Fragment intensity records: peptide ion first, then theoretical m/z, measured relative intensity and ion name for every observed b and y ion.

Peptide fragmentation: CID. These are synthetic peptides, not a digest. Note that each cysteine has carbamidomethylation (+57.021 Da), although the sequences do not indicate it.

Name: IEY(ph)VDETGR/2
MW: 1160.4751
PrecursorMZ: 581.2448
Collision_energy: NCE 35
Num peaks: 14
175.119 2 y1
232.140 5 y2
243.134 21 b2
333.188 24 y3
462.231 28 y4
486.164 41 b3
524.703 18 y8++
577.258 2 y5
676.326 37 y6
700.259 11 b5
829.302 4 b6
919.356 100 y7
930.349 1 b7
1048.398 10 y8

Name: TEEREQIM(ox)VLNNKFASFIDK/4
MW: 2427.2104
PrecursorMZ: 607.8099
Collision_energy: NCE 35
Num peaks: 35
231.098 5 b2
262.140 2 y2
375.224 2 y3
387.175 3 b6++
395.208 2 y10+++
414.219 1 y7++
443.717 3 b7++
514.938 5 y13+++
516.241 1 b4
517.235 7 b8++
522.292 2 y4
534.603 2 b13+++
535.287 3 y9++
552.632 10 y14+++
566.769 6 b9++
583.626 4 b14+++
592.309 24 y10++
595.319 3 y15+++
623.311 2 b10++
648.851 8 y11++
680.361 5 y6
690.366 10 y17+++
698.385 12 y12++
733.381 100 y18+++
737.354 1 b12++
771.903 17 y13++
773.342 9 b6
776.395 14 y19+++
801.401 5 b13++
827.430 4 y7
828.445 8 y14++
874.935 1 b14++
886.427 3 b7
910.454 1 b15++
1027.504 1 b17++

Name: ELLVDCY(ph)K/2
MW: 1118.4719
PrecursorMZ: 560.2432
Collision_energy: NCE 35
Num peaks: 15
243.134 7 b2
333.104 2 y4++
356.218 9 b3
382.638 2 y5++
390.142 15 y2
439.180 28 y6++
455.286 9 b4
550.173 48 y3
570.313 1 b5
665.200 100 y4
730.344 2 b6
764.268 36 y5
877.353 14 y6
973.374 4 b7
990.437 2 y7

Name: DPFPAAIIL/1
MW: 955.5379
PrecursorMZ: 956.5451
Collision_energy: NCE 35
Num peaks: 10
360.155 2 b3
457.208 1 b4
500.344 2 y5
528.245 2 b5
597.397 25 y6
599.282 17 b6
712.366 79 b7
744.465 8 y7
825.451 100 b8
841.518 1 y8

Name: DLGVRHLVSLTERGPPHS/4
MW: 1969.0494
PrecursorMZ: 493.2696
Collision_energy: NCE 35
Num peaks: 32
219.111 2 y4++
229.118 4 b2
247.622 1 y5++
325.672 2 y6++
331.842 1 y9+++
339.688 2 b6++
340.162 2 y3
396.230 11 b7++
431.570 8 y12+++
437.214 1 y4
440.717 5 y8++
440.914 3 b12+++
445.764 9 b8++
477.256 4 y13+++
511.955 11 b14+++
529.290 7 y14+++
540.775 13 y10++
541.309 10 b5
544.306 7 b15+++
545.822 2 b10++
562.313 4 y15+++
576.657 5 b16+++
581.320 100 y16+++
590.309 16 y11++
619.015 1 y17+++
622.343 6 b17+++
646.852 2 y12++
678.368 7 b6
715.381 1 y13++
738.918 4 b13++
767.428 4 b14++
880.427 2 y8

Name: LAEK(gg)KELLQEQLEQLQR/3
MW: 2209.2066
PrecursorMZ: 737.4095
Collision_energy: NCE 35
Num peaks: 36
303.178 21 y2
314.171 3 b3
416.262 25 y3
457.756 3 y7++
463.769 5 b7++
520.311 12 b8++
522.278 3 y8++
544.320 50 y4
556.309 3 b4
584.340 31 b9++
586.307 9 y9++
642.849 12 y10++
648.862 25 b10++
673.363 100 y5
684.404 6 b5
699.391 26 y11++
712.891 51 b11++
763.912 2 y12++
769.433 52 b12++
786.447 62 y6
813.446 15 b6
833.954 22 b13++
897.983 25 b14++
914.505 40 y7
926.531 27 b7
949.029 5 y14++
954.525 67 b15++
1013.550 8 y15++
1018.555 26 b16++
1039.615 36 b8
1043.548 40 y8
1049.069 3 y16++
1167.673 10 b9
1171.607 14 y9
1284.691 3 y10
1296.716 5 b10

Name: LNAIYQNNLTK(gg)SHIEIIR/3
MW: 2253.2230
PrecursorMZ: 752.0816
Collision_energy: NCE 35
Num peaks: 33
228.134 7 b2
299.171 18 b3
390.740 2 y6++
401.287 3 y3
412.255 5 b4
434.256 3 y7++
530.330 7 y4
555.325 4 y8++
575.319 3 b5
605.849 7 y9++
643.414 8 y5
662.391 5 y10++
703.377 6 b6
719.412 11 y11++
737.886 5 b12++
776.434 24 y12++
780.473 3 y6
806.416 2 b13++
817.420 1 b7
840.463 26 y13++
862.958 2 b14++
867.505 6 y7
921.995 100 y14++
927.479 3 b15++
931.463 1 b8
978.537 49 y15++
984.021 1 b16++
1014.055 28 y16++
1040.563 3 b17++
1044.547 1 b9
1071.077 5 y17++
1109.643 2 y8
1210.690 2 y9

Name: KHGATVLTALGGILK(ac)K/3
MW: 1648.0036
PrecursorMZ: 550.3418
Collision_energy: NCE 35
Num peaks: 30
248.137 2 b5++
272.197 3 y4++
317.218 8 y2
329.218 2 y6++
354.214 2 b7++
385.760 10 y7++
404.737 4 b8++
421.279 2 y8++
430.302 10 y3
440.256 21 b9++
471.803 4 y9++
495.267 2 b5
496.798 100 b10++
525.309 44 b11++
528.345 18 y10++
543.386 7 y4
594.336 1 b6
600.408 28 y5
610.362 19 b13++
657.429 64 y6
666.904 17 b14++
692.432 2 y14++
707.420 3 b7
751.956 78 b15++
760.962 8 y15++
770.513 11 y7
808.468 2 b8
841.551 2 y8
879.505 6 b9
942.598 2 y9